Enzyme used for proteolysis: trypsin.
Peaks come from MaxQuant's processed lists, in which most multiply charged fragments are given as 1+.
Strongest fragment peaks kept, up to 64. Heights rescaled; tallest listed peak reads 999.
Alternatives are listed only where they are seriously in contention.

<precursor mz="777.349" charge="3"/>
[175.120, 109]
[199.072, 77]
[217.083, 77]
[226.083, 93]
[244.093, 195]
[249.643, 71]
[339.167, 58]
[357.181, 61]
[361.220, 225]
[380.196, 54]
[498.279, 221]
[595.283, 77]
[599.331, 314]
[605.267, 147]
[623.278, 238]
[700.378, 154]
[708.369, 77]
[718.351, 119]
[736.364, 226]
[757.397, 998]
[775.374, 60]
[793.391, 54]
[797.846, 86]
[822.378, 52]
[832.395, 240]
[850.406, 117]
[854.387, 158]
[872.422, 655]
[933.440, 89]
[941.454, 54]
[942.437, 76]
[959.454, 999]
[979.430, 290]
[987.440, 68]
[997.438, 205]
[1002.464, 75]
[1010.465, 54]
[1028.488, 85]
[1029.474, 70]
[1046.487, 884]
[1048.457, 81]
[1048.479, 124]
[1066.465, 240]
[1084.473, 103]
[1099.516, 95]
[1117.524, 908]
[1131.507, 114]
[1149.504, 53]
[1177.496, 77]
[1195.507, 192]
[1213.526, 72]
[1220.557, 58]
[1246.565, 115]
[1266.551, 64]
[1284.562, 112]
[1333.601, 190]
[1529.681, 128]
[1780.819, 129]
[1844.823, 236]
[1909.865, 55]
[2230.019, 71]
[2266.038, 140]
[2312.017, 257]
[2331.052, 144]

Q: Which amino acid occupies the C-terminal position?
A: Arginine, i.e. R.

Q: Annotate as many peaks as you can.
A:
- 175.120: y1 +R
- 361.220: y3 +SV
- 498.279: y4 +H
- 249.643: y4++
- 599.331: y5 +T
- 700.378: y6 +T
- 757.397: y7 +G
- 872.422: y8 +D
- 959.454: y9 +S
- 1046.487: y10 +S
- 1117.524: y11 +A
- 1246.565: y12 +E
- 1333.601: y13 +S
- 797.846: y16++ +GGM[+15.9949]
- 854.387: y17++ +L
- 1844.823: y18 +H
- 987.440: y19++ +E
- 244.093: b2 +EN
- 357.181: b3 +L
- 623.278: b5 +EH
- 736.364: b6 +L
- 793.391: b7 +G
- 850.406: b8 +G
- 997.438: b9 +M[+15.9949]
- 1084.473: b10 +S
- 1213.526: b11 +E
- 1284.562: b12 +A
- 941.454: y9-H2O
- 942.437: y9-NH3
- 1028.488: y10-H2O
- 1029.474: y10-NH3
- 1099.516: y11-H2O
- 1780.819: y18-CH4SO
- 1909.865: y19-CH4SO
- 226.083: b2-H2O
- 339.167: b3-H2O
- 605.267: b5-H2O
- 718.351: b6-H2O
- 775.374: b7-H2O
- 832.395: b8-H2O
- 933.440: b9-CH4SO
- 979.430: b9-H2O
- 1066.465: b10-H2O
- 1195.507: b11-H2O
- 1220.557: b12-CH4SO
- 1266.551: b12-H2O
- 595.283: a5
- 708.369: a6
- 199.072: internal-SE-H2O
- 217.083: internal-SE
- 380.196: internal-LEH

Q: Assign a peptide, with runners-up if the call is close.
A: {"ENLEHLGGM[+15.9949]SEASSDGTTHSVR": 0.99}

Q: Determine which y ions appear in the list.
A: y1, y3, y4, y5, y6, y7, y8, y9, y10, y11, y12, y13, y16, y17, y18 and y19.